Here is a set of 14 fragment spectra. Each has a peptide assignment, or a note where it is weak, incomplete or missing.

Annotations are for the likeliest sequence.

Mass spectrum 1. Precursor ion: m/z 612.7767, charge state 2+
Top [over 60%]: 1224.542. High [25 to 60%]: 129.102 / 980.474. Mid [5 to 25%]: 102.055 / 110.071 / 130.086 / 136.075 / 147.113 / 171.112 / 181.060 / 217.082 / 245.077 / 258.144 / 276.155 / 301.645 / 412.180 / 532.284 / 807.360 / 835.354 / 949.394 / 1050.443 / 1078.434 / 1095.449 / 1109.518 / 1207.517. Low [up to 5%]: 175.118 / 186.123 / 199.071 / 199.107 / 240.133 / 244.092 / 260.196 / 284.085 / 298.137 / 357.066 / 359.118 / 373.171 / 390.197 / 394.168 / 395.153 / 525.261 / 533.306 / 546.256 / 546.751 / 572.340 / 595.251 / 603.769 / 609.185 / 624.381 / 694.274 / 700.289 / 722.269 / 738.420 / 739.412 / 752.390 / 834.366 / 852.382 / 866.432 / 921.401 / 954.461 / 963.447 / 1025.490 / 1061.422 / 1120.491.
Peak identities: nothing assigned
Hits: unassigned

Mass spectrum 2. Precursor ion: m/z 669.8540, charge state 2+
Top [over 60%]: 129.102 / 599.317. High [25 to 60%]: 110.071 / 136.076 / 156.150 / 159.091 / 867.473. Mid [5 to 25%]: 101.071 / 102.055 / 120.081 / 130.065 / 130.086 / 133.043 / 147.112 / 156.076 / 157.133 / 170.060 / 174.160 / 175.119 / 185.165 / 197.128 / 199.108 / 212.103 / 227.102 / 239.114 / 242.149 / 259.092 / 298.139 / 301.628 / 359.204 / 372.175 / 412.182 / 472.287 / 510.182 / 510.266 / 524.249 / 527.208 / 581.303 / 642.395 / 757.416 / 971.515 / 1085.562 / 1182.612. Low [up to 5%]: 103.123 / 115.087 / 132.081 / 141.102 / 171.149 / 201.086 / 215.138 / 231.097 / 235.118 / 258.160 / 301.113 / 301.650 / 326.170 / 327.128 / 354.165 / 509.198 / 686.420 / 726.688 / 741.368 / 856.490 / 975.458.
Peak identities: y(1) (175.119); y(3) (359.204); y(4) (472.287); y(6) (642.395); y(7) (757.416); y(8) (856.490); y(9) (971.515); y(10) (1085.562); y(11) (1182.612); a(2) (129.102)
Hits:
#1 GVPNN[Deamidated]VDAVLPSR | 95%
Modifications: deamidation on N5
Intensity explained: 19%
Bond coverage: 9 of 12

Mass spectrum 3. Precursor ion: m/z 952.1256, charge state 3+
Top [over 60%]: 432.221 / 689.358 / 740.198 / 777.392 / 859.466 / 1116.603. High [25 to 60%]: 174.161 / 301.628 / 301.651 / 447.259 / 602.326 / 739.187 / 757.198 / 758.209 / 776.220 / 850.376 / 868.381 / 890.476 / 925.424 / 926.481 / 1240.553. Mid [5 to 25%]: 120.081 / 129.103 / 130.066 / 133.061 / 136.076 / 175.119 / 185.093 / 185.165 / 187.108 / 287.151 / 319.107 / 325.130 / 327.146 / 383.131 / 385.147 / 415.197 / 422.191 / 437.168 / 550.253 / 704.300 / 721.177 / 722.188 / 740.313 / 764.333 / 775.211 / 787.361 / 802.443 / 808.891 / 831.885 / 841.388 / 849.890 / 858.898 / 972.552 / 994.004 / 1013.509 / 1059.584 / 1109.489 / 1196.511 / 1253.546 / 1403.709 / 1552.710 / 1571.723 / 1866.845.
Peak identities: y(1) (175.119); y(4) (432.221); y(6) (602.326); y(7) (689.358); y(8) (802.443); y(9) (859.466); y(10) (972.552); y(11) (1059.584); y(12) (1116.603); y(22) 2+ (994.004); b(11) (868.381); b(14) (1109.489); b(15) (1196.511); b(16) (1253.546); y(4)-NH3 (415.197); b(11)-H2O (850.376)
Hits:
#1 GPSGESGPAGAP[Oxidation]GASGPSGMLGSLGISGLP[Oxidation]GSR | 35%

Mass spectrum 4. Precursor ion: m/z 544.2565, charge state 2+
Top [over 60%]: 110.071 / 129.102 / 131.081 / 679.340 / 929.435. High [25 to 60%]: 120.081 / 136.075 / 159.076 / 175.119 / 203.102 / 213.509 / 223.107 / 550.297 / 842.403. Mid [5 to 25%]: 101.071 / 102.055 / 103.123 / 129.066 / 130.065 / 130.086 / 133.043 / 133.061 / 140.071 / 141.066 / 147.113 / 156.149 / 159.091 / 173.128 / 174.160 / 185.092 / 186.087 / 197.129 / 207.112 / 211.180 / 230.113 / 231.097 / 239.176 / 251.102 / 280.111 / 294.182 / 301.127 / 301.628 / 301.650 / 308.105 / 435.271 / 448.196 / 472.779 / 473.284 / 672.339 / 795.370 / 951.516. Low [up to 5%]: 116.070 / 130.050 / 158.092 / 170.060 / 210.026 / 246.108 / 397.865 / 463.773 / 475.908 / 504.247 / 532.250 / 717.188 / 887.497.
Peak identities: y(1) (175.119); y(3) (435.271); y(4) (550.297); y(5) (679.340); y(6) (842.403); y(7) (929.435); b(2) (159.076); b(3) (246.108); y(1)-NH3 (158.092); b(2)-H2O (141.066); a(2) (131.081); SY-CO internal (223.107); SY internal (251.102); E immonium (102.055); F immonium (120.081); Y immonium (136.075)
Hits:
#1 SASYEDFLR | 99%
Modifications: none
Intensity explained: 47%
Bond coverage: 6 of 8

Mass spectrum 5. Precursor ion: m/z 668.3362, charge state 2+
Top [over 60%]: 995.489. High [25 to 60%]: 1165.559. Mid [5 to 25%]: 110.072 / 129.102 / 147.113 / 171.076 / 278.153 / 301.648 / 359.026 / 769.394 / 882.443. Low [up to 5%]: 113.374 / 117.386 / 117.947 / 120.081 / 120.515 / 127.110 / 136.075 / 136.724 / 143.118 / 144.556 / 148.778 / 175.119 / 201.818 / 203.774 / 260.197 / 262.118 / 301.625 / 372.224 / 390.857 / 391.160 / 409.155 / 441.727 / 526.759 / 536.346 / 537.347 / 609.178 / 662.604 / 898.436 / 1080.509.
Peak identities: y(1) (175.119); y(9) (769.394); y(10) (882.443); y(10) 2+ (441.727); y(11) (995.489); y(12) 2+ (526.759); y(13) (1165.559); a(2) (143.118); P[Oxidation]G internal (171.076)
Hits:
#1 GIP[Oxidation]GP[Oxidation]P[Oxidation]GPSGPAGAR | 40%

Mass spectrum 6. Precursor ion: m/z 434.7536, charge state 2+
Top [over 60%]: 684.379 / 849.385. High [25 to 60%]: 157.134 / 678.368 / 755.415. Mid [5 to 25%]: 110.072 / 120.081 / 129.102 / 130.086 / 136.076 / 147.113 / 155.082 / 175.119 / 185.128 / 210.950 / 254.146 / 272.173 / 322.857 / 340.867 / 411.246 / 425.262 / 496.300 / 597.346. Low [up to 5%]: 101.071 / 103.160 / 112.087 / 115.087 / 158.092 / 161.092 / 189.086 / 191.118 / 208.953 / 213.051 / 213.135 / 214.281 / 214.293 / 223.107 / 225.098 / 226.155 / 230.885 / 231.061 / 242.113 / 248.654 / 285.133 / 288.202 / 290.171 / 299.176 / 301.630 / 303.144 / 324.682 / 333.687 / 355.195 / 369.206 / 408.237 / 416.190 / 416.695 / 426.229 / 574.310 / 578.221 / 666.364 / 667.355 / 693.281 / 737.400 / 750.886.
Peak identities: y(1) (175.119); y(2) (288.202); y(3) (425.262); y(4) (496.300); y(4) 2+ (248.654); y(5) (597.346); y(5) 2+ (299.176); y(6) (684.379); y(7) (755.415); b(2) (185.128); y(1)-NH3 (158.092); y(3)-NH3 (408.237); y(5)-H2O 2+ (290.171); y(6)-H2O (666.364); y(6)-NH3 (667.355); y(6)-H2O 2+ (333.687); y(7)-H2O (737.400); y(7)-H2O 2+ (369.206); b(4)-H2O (355.195); a(2) (157.134); ST-CO internal (161.092); ST internal (189.086); H immonium (110.072); R-NH3 immonium (112.087)
Hits:
#1 LASTAHLR | 99%
Modifications: none
Intensity explained: 44%
Bond coverage: 7 of 7

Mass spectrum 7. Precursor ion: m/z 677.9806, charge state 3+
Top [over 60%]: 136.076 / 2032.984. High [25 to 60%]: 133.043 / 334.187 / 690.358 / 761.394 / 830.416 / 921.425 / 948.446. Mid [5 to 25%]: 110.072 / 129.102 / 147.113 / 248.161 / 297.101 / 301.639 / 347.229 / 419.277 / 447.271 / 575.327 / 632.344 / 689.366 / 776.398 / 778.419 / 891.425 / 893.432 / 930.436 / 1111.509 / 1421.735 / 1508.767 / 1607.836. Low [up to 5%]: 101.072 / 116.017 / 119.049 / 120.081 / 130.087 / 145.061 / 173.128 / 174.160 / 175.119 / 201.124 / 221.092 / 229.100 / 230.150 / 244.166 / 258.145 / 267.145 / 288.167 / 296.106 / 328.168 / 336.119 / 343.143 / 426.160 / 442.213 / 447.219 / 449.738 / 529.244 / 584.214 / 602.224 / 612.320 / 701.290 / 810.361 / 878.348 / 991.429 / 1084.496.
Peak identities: y(1) (147.113); y(2) (248.161); y(3) (347.229); y(6) (632.344); y(7) (689.366); y(8) (776.398); y(9) (891.425); y(10) (948.446); y(11) (1111.509); b(3) (334.187); b(4) (447.271); b(5) (575.327); b(5) 2+ (288.167); b(6) (690.358); b(7) (761.394); b(8) (921.425); b(9) (1084.496); y(1)-H2O (129.102); y(1)-NH3 (130.087); y(2)-H2O (230.150); y(10)-H2O (930.436); a(4) (419.277); a(8) (893.432); SG internal (145.061); VT-CO internal (173.128); VT internal (201.124); YG internal (221.092); PM internal (229.100); PMV internal (328.168); YGD internal (336.119); GGPM internal (343.143); Q immonium (101.072); H immonium (110.072); C(cam) immonium (133.043); Y immonium (136.076)
Hits:
#1 [Delta:H(2)C(2)]-LGHIQDAC[Carbamidomethyl]YGDSGGPMVTK | 85%
Modifications: an acetaldehyde adduct on the N-terminus and carbamidomethylation on C8
Intensity explained: 72%
Bond coverage: 14 of 18

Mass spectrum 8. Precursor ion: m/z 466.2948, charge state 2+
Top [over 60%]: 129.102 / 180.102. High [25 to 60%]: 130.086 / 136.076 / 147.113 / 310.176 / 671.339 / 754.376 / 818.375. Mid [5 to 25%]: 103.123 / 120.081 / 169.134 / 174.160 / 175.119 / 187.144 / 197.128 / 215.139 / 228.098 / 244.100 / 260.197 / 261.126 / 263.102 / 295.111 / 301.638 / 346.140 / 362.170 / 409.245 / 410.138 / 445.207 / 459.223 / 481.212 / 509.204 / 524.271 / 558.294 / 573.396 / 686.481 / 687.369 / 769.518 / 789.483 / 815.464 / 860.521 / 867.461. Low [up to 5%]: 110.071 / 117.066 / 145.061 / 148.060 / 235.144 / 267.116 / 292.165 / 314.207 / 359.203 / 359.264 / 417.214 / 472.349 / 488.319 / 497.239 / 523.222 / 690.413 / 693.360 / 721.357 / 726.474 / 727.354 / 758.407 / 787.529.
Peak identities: y(1) (147.113); y(2) (260.197); y(3) (359.264); y(4) (472.349); y(5) (573.396); y(6) (686.481); y(7) (787.529); b(2) (145.061); y(1)-H2O (129.102); y(1)-NH3 (130.086); y(7)-H2O (769.518); b(3)-H2O (228.098); a(2) (117.066)
Hits:
#1 GSTITLVLK | 90%
Modifications: none
Intensity explained: 25%
Bond coverage: 7 of 8

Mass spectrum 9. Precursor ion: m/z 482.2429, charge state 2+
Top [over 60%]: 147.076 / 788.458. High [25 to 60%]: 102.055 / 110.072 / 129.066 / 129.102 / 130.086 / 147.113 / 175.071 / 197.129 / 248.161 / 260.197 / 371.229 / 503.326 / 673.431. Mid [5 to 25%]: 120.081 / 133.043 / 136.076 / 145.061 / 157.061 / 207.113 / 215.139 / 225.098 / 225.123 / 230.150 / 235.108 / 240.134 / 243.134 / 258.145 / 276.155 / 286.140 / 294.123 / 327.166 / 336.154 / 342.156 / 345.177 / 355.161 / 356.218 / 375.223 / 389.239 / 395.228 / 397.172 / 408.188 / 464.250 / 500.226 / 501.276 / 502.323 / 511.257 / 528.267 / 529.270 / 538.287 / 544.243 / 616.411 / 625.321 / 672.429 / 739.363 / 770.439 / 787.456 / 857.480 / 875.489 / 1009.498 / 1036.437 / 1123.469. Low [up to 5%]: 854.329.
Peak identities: y(1) (147.113); y(2) (276.155); y(3) (375.223); y(4) (538.287); y(5) (625.321); y(6) (739.363); b(2) (225.123); y(1)-H2O (129.102); y(1)-NH3 (130.086); y(2)-H2O (258.145); b(2)-H2O (207.113); b(4)-H2O (408.188); a(2) (197.129); E immonium (102.055); Y immonium (136.076)
Hits:
#1 Q[Ammonia-loss]INSYVEK | 35%

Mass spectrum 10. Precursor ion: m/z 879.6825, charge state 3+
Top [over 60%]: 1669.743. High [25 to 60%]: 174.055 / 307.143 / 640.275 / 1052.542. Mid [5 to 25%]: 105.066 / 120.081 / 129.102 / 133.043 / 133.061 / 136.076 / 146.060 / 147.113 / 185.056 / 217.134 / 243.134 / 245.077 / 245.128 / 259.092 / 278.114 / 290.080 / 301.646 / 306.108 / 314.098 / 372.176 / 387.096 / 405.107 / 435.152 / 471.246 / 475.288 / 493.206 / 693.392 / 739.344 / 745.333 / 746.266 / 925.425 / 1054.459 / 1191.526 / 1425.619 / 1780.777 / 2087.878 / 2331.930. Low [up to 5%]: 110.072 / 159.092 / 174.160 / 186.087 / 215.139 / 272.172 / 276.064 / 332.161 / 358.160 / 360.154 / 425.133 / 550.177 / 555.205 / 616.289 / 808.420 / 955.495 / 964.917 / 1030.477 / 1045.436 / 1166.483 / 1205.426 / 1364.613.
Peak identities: y(1) (147.113); y(2) (307.143); y(4) (493.206); y(5) (640.275); y(6) (739.344); y(7) (925.425); y(8) (1054.459); y(9) (1191.526); y(11) (1425.619); y(13) (1669.743); y(16) (2087.878); y(18) (2331.930); b(2) (306.108); b(3) (435.152); b(4) (550.177); y(1)-H2O (129.102); y(14)-H2O (1780.777); a(2) (278.114); PF-CO internal (217.134); ED internal (245.077); PF internal (245.128); EE internal (259.092); DC[Carbamidomethyl] internal (276.064); C[Carbamidomethyl]E internal (290.080); PFS internal (332.161); EDC[Carbamidomethyl]-H2O internal (387.096); EDC[Carbamidomethyl] internal (405.107); PFSFH internal (616.289); PFSFHE internal (745.333); H immonium (110.072); F immonium (120.081); C(cam) immonium (133.043); W immonium (159.092)
Hits:
#1 SW[Dioxidation]EDC[Carbamidomethyl]EEPFSFHEWVFGEC[Carbamidomethyl]K | 90%
Modifications: dioxidation on W2, carbamidomethylation on C5 and carbamidomethylation on C19
Intensity explained: 57%
Bond coverage: 13 of 19

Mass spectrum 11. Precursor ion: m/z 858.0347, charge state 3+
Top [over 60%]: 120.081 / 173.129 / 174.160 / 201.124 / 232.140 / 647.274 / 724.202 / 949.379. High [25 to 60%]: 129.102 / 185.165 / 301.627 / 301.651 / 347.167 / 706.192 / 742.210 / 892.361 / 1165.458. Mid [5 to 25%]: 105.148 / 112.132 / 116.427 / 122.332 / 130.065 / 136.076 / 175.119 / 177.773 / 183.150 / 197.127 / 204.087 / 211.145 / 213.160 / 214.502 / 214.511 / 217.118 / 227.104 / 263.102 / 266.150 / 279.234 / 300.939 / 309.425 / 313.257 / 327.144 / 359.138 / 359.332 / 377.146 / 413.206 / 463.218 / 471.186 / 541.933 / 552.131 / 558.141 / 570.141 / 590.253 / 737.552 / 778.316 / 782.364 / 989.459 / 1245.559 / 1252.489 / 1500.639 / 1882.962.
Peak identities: y(1) (175.119); y(2) (232.140); y(3) (347.167); y(5) (590.253); y(6) (647.274); y(7) (778.316); y(8) (892.361); y(9) (949.379); y(11) (1165.458); y(12) (1252.489); b(2) (201.124); b(4) (463.218); b(9) (989.459); a(2) (173.129); PI-CO internal (183.150); PI internal (211.145); FD internal (263.102); DPIS internal (413.206); F immonium (120.081)
Hits:
#1 SLFDPISDNPSFSSEGNMGNEN[Deamidated]GR | 99%
Modifications: deamidation on N22
Intensity explained: 49%
Bond coverage: 13 of 23

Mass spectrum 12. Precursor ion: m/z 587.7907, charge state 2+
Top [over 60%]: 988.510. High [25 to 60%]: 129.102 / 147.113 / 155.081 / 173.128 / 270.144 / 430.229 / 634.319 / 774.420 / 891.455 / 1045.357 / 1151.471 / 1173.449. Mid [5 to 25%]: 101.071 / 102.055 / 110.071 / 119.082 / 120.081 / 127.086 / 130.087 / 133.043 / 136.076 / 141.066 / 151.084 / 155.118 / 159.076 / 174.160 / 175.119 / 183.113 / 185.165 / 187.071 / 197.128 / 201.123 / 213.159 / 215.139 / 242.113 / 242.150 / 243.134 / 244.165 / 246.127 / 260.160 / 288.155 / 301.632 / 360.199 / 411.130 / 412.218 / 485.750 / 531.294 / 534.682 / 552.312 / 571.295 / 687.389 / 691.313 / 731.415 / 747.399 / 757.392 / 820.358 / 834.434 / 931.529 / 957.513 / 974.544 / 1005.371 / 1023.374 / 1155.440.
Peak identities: y(1) (147.113); y(2) (260.160); y(4) (430.229); y(6) (634.319); y(7) (747.399); y(8) (834.434); y(9) (891.455); y(10) (988.510); b(2) (187.071); y(1)-H2O (129.102); y(1)-NH3 (130.087); y(2)-H2O (242.150); y(2)-NH3 (243.134); y(4)-H2O (412.218); y(10)-H2O 2+ (485.750); a(2) (159.076); PGS internal (242.113); E immonium (102.055); F immonium (120.081)
Hits:
#1 GEPGSIGFP[Oxidation]GP[Oxidation]K | 75%

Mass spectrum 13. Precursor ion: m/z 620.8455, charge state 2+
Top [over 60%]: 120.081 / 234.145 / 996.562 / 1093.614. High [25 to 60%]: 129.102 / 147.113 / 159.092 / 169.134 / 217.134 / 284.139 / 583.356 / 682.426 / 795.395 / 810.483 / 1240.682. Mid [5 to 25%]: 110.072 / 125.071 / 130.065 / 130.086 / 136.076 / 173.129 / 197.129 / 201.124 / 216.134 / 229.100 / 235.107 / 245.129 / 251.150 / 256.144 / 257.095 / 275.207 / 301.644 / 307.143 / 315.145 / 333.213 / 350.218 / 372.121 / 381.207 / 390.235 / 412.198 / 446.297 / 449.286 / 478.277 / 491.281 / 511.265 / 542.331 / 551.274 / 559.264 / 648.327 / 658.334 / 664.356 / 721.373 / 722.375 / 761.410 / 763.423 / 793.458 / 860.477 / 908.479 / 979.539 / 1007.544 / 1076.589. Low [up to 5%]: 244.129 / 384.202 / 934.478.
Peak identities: y(1) (147.113); y(2) (234.145); y(3) (333.213); y(4) (446.297); y(5) (583.356); y(6) (682.426); y(7) (810.483); y(8) (996.562); y(9) (1093.614); b(2) (245.129); b(4) (559.264); b(5) (658.334); b(6) (795.395); b(7) (908.479); b(8) (1007.544); y(1)-H2O (129.102); y(1)-NH3 (130.086); y(2)-H2O (216.134); y(7)-NH3 (793.458); y(8)-NH3 (979.539); y(9)-NH3 (1076.589); a(2) (217.134); precursor (1240.682); HL internal (251.150); PW-CO internal (256.144); PW internal (284.139); WQ internal (315.145); VHL internal (350.218); PWQ internal (412.198); VHLV internal (449.286); QVHL internal (478.277); PWQV internal (511.265); WQVH internal (551.274); PWQVH internal (648.327); PWQVHL internal (761.410); H immonium (110.072); F immonium (120.081); W immonium (159.092)
Hits:
#1 FPWQVHLVSK | 99%
Modifications: none
Intensity explained: 79%
Bond coverage: 9 of 9

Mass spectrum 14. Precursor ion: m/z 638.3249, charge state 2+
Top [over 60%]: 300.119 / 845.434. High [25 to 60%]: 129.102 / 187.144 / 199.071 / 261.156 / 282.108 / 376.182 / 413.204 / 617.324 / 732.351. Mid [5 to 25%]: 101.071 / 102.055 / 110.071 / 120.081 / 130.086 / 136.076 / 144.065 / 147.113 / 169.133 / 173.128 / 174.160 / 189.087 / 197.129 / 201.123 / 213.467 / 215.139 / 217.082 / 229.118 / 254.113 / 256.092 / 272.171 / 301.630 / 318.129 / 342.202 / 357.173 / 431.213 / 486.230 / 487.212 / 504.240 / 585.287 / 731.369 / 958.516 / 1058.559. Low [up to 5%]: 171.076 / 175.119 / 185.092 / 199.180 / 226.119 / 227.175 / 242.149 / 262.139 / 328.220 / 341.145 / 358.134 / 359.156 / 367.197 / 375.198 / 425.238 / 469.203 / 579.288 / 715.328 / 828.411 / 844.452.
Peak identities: y(1) (147.113); y(2) (262.139); y(3) (376.182); y(4) (504.240); y(5) (617.324); y(6) (732.351); y(7) (845.434); y(8) (958.516); b(2) (217.082); b(3) (318.129); b(4) (431.213); y(1)-H2O (129.102); y(1)-NH3 (130.086); y(3)-NH3 (359.156); y(4)-H2O (486.230); y(4)-NH3 (487.212); y(6)-NH3 (715.328); y(7)-NH3 (828.411); b(2)-H2O (199.071); b(3)-H2O (300.119); b(4)-H2O (413.204); a(2) (189.087); TL-CO internal (187.144); TL-H2O internal (197.129); LL-CO internal (199.180); LD-CO internal (201.123); TL internal (215.139); LL internal (227.175); LD internal (229.118); LQ internal (242.149); TLL internal (328.220); LLD internal (342.202); DLQ internal (357.173); QNN[Deamidated] internal (358.134); Q immonium (101.071)
Hits:
#1 DTTLLDLQNN[Deamidated]K | 60%
#2 DTTLLDLQN[Deamidated]NK | 40%
The fragments leave the site open.

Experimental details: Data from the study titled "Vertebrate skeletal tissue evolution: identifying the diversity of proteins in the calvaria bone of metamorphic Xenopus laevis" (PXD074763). The sample was sourced from Xenopus laevis. The peptides result from digestion with trypsin. The instrument was Q Exactive HF-X. The peak lists were processed by MaxQuant, which moves fragments of known charge to their 1+ m/z.